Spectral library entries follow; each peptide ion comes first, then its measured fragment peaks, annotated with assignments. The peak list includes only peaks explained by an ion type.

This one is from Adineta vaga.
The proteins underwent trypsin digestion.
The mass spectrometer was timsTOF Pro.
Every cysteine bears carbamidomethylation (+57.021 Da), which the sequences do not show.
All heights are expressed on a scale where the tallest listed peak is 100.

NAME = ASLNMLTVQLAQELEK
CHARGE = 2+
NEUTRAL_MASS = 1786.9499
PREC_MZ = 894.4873
idx,Ion m/z,Abund %,label
1,1271.718,26,y11
2,1158.635,100,y10
3,1057.589,86,y9
4,958.515,92,b9
5,812.432,25,b8-H2O
6,717.379,68,y6
7,713.365,17,b7-H2O
8,630.328,37,b6
9,629.310,21,y5-NH3
10,612.320,15,b6-H2O
11,518.278,25,y4
12,517.242,48,b5
13,500.218,16,b5-NH3
14,441.244,33,internal QLAQ
15,386.203,19,b4
Confidence: very high, 99%

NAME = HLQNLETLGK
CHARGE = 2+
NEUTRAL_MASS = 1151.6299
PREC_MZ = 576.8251
idx,Ion m/z,Abund %,label
1,1015.577,57,y9
2,1006.532,16,b9
3,949.511,26,b8
4,931.500,15,b8-H2O
5,921.516,11,a8
6,902.493,100,y8
7,885.471,45,y8-NH3
8,884.486,19,y8-H2O
9,836.426,66,b7
10,818.416,55,b7-H2O
11,808.435,12,a7
12,774.434,42,y7
13,757.412,6,y7-NH3
14,735.379,84,b6
15,717.367,7,b6-H2O
16,707.385,14,a6
17,660.393,20,y6
18,606.338,68,b5
19,589.309,7,b5-NH3
20,568.315,21,p-NH3++
21,567.817,18,p-H2O++
22,547.309,35,y5
23,529.299,9,y5-H2O
24,508.292,7,y9++
25,493.253,46,b4
26,485.235,11,internal QNLE
27,476.226,7,b4-NH3
28,458.224,7,internal NLET
29,418.718,10,b7++
30,418.265,41,y4
31,409.713,8,b7-H2O++
32,379.209,13,b3
33,361.200,37,b3-H2O
34,356.192,20,internal LQN
35,317.219,32,y3
36,251.150,40,b2
37,223.156,29,a2
Confidence: very high, 99%

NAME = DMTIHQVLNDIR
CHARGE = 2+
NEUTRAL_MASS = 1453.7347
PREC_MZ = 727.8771
idx,Ion m/z,Abund %,label
1,1208.671,7,y10
2,1167.547,30,b10
3,1150.517,3,b10-NH3
4,1107.629,11,y9
5,1052.521,5,b9
6,994.543,93,y8
7,977.514,5,y8-NH3
8,938.477,12,b8
9,857.485,100,y7
10,840.462,12,y7-NH3
11,839.480,6,y7-H2O
12,825.393,30,b7
13,719.364,34,p-NH3++
14,718.871,20,p-H2O++
15,709.305,4,b6-NH3
16,670.364,25,y11++
17,630.358,39,y5
18,604.844,29,y10++
19,598.266,48,b5
20,595.839,3,y10-H2O++
21,580.257,5,b5-H2O
22,570.271,15,a5
23,554.318,21,y9++
24,517.275,18,y4
25,497.777,77,y8++
26,480.260,5,internal TIHQ
27,478.279,3,internal IHQV
28,461.209,4,b4
29,443.197,18,b4-H2O
30,403.230,6,y3
31,365.193,4,internal HQV
32,352.197,4,internal TIH
33,348.123,36,b3
34,330.113,27,b3-H2O
35,320.128,3,a3
36,288.203,76,y2
37,266.125,5,internal HQ
38,247.074,8,b2
39,219.082,8,a2
Confidence: very high, 99%

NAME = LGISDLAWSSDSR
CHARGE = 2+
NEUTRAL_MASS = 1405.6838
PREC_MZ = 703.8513
idx,Ion m/z,Abund %,label
1,1123.497,51,y10
2,1105.483,3,y10-H2O
3,1036.471,23,y9
4,921.444,31,y8
5,856.465,4,b8
6,828.458,4,a8
7,808.358,86,y7
8,791.327,3,y7-NH3
9,737.320,100,y6
10,695.344,8,p-NH3++
11,670.377,8,b7
12,642.380,4,a7
13,618.791,3,y11++
14,599.338,11,b6
15,581.328,3,b6-H2O
16,571.349,10,a6
17,551.244,51,y5
18,533.238,4,y5-H2O
19,486.254,14,b5
20,468.247,6,b5-H2O
21,464.210,9,y4
22,458.262,8,a5
23,387.190,8,internal SDLA
24,377.180,5,y3
25,371.229,4,b4
26,316.152,9,internal ISD
27,262.150,7,y2
28,258.146,5,internal GIS
Confidence: very high, 99%

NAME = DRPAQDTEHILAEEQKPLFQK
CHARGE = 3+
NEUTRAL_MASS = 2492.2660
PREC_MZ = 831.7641
idx,Ion m/z,Abund %,label
1,1330.738,7,y11
2,1217.653,19,y10
3,1146.615,16,y9
4,1111.580,10,y19++
5,1018.571,11,y8 13C
6,1017.577,9,y8
7,931.456,19,b16++
8,913.397,37,b8
9,888.532,15,y7
10,867.409,19,b15++
11,825.764,22,p-H2O+++
12,803.384,14,b14++
13,793.424,20,y20+++
14,760.473,7,y6
15,738.858,17,b13++
16,722.413,10,y12++
17,674.340,21,b12++
18,638.822,38,b11++
19,632.379,42,y5
20,582.278,47,b10++
21,568.284,10,b5
22,525.735,100,b9++
23,422.242,6,y3
24,258.148,10,y2-NH3
25,257.162,7,y2-H2O
Confidence: very high, 99%